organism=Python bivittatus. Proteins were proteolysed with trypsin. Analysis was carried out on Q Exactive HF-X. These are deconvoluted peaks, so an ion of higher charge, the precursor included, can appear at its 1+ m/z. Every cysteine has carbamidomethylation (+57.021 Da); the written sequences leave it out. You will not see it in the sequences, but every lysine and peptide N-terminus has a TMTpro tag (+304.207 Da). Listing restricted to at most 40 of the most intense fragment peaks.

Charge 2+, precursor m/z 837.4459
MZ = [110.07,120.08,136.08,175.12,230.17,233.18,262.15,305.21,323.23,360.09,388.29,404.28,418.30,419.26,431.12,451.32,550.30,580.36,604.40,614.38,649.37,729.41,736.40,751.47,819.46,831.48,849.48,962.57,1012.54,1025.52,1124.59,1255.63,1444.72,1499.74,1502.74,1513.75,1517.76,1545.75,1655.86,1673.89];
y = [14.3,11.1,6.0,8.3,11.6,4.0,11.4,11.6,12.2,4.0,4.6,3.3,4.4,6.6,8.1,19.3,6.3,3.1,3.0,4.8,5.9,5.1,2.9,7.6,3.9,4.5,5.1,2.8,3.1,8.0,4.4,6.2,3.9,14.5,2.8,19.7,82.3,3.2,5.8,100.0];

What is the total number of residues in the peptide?
Number of residues: 12.

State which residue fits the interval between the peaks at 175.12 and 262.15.
A gap of 87.03 fits serine (S), residue mass 87.03.

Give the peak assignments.
ion	m/z
y1	175.12
y2	262.15
y9	1025.52
y10	1124.59
y11	1255.63
b1	419.26
b2	550.30
b3	649.37
b4	736.40
b5	849.48
b6	962.57
precursor	1673.89
immonium F	120.08
cleaved tag	305.21

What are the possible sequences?
NMVSILSSFESR
Match confidence: 99%